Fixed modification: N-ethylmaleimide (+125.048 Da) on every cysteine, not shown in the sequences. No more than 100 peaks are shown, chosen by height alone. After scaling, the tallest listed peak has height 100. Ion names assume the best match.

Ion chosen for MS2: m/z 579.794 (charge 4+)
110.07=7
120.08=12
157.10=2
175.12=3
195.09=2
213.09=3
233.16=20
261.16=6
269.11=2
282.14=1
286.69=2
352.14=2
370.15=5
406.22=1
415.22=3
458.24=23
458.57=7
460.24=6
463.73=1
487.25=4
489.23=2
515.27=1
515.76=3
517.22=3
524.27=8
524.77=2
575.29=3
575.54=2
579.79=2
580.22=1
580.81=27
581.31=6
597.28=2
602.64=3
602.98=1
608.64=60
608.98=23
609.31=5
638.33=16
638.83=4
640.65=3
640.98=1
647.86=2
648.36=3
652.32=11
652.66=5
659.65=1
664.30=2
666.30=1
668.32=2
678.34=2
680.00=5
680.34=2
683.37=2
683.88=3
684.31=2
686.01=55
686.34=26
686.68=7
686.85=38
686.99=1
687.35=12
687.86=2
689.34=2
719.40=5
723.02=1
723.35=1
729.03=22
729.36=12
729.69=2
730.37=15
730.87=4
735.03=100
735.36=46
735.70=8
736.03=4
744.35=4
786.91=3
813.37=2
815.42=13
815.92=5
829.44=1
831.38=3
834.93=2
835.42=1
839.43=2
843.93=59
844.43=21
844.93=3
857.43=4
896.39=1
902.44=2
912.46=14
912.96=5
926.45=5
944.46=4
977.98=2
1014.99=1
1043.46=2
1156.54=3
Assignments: 175.12 is y1, 286.69 is y4^2, 460.24 is y7^2, 524.27 is y8^2, 638.33 is y10^2, 686.85 is y11^2, 458.24 is y11^3, 730.37 is y12^2, 487.25 is y12^3, 786.91 is y13^2, 815.42 is y14^2, 843.93 is y15^2, 912.46 is y16^2, 608.64 is y16^3, 977.98 is y17^2, 652.32 is y17^3, 686.01 is y18^3, 735.03 is y19^3, 261.16 is b2, 744.35 is b7, 857.43 is b8, 944.46 is b9, 1156.54 is b11, 902.44 is y7-NH3, 515.27 is y8-H2O^2, 515.76 is y8-NH3^2, 678.34 is y11-NH3^2, 834.93 is y15-H2O^2, 839.43 is b8-H2O, 926.45 is b9-H2O, 463.73 is b9-H2O^2, 233.16 is a2, 829.44 is a8, 575.29 is precursor-H2O^4, 579.79 is precursor^4, 195.09 is int HG, 213.09 is int PD, 269.11 is int MH, 352.14 is int TMH-H2O, 370.15 is int TMH, 517.22 is int FTMH, 110.07 is imm H, 120.08 is imm F, 458.57 is y11^3 isotope, 524.77 is y8^2 isotope, 575.54 is precursor-H2O^4 isotope, 608.98 is y16^3 isotope, 609.31 is y16^3 2nd isotope, 638.83 is y10^2 isotope, 652.66 is y17^3 isotope, 686.34 is y18^3 isotope, 686.68 is y18^3 2nd isotope, 687.35 is y11^2 isotope, 687.86 is y11^2 2nd isotope, 730.87 is y12^2 isotope, 735.36 is y19^3 isotope, 735.70 is y19^3 2nd isotope, 736.03 is y19^3 3rd isotope, 815.92 is y14^2 isotope, 844.43 is y15^2 isotope, 844.93 is y15^2 2nd isotope, 912.96 is y16^2 isotope
Candidates, best first: {"IFTMHGGLSPDLQSMEQIRR": "99%"}
Formula: C99H162N30O30S2 | Monoisotopic mass: 2315.1515 Da | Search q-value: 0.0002 | Neutral mass: 2315.147 Da | Residues the ladder does not order: S14-E16, Q17-R19

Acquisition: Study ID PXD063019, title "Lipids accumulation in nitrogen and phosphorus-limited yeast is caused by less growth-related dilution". Organisms in this study: Yarrowia lipolytica and Rhodotorula toruloides. Enzymatic digestion was performed using trypsin. Fragmentation by HCD.